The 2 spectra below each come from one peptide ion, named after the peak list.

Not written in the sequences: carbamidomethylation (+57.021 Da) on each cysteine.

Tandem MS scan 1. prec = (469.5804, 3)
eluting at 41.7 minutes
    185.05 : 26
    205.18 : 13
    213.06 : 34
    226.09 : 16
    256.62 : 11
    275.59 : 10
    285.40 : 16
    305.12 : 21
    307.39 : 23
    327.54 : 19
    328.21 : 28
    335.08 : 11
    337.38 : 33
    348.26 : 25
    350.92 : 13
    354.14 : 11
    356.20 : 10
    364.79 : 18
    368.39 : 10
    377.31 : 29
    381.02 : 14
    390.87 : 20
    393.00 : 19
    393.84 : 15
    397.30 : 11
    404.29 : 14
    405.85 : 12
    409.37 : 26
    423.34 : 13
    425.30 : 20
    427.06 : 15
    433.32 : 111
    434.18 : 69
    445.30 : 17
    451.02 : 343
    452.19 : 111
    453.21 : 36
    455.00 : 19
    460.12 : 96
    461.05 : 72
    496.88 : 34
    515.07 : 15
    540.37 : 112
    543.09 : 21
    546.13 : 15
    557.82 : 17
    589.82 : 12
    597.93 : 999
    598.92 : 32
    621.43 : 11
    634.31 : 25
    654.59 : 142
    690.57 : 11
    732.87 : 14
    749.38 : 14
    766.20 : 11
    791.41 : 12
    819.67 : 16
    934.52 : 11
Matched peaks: {"409.37": "y3 +YVK", "540.37": "y4 +M", "654.59": "y5 +N", "451.02": "y11+++", "377.31": "b7++"}
Call: GKVPANWNMYVK (prob. 90%)
PTMs: none
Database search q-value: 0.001

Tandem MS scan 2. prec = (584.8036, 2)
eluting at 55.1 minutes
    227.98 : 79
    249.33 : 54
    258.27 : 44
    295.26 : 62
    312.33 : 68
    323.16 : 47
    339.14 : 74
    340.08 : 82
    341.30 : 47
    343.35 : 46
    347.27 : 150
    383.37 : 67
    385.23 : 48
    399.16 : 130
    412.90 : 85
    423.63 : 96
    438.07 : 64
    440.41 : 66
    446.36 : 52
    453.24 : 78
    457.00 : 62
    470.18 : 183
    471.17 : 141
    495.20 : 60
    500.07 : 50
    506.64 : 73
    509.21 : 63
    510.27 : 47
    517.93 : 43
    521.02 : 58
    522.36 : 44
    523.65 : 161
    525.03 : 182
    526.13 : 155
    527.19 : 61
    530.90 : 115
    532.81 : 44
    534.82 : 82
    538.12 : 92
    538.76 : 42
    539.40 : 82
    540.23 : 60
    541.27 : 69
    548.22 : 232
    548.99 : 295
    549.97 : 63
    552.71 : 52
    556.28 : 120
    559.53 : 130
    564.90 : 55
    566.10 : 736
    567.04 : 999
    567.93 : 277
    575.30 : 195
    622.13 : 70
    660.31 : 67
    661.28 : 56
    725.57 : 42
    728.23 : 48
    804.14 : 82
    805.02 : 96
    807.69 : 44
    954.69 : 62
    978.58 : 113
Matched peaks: {"347.27": "y3 +RGD", "446.36": "y4 +V", "559.53": "y5 +L", "660.31": "y6 +T", "954.69": "y8 +FF", "509.21": "b4", "978.58": "b8"}
Call: VDFFTLVRGD (prob. 90%)
PTMs: none
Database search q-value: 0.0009

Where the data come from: The protease used was trypsin. Mass spectrometer: LTQ Orbitrap XL. Fragmentation method: CID. Fragment tolerance: 0.5 m/z.